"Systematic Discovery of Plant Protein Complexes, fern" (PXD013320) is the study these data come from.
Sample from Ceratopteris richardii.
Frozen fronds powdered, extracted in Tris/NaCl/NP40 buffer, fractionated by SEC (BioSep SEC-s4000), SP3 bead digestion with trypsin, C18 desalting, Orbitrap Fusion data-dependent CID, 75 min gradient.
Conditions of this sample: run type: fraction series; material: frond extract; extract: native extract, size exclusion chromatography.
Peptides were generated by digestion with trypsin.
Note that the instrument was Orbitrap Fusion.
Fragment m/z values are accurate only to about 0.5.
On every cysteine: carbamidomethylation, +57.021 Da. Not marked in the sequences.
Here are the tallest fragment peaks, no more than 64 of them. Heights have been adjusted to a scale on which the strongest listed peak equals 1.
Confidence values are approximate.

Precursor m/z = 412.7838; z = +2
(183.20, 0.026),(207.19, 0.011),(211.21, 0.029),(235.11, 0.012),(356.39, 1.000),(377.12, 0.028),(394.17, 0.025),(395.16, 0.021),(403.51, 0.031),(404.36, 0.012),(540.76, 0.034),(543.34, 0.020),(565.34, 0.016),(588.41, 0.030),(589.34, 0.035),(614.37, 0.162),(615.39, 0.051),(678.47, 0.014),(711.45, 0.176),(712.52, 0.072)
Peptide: IPAAVLLK, 99%
Modified residues: none
Matched intensity: 86%
Bonds covered: 4 of 7
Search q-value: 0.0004
Protein: Protein disulfide-isomerase (KP509_28G020200, A0A8T2RBT0)
Protein positions: 266-273
Organism: Ceratopteris richardii
Stretches of unproven order: A3-L6
Identified fragments: y6 = 614.37 | y7 = 711.45 | y7^2+ = 356.39 | b2 = 211.21 | b6 = 565.34 | b7 = 678.47 | a2 = 183.20 | y6 M+1 = 615.39 | y7 M+1 = 712.52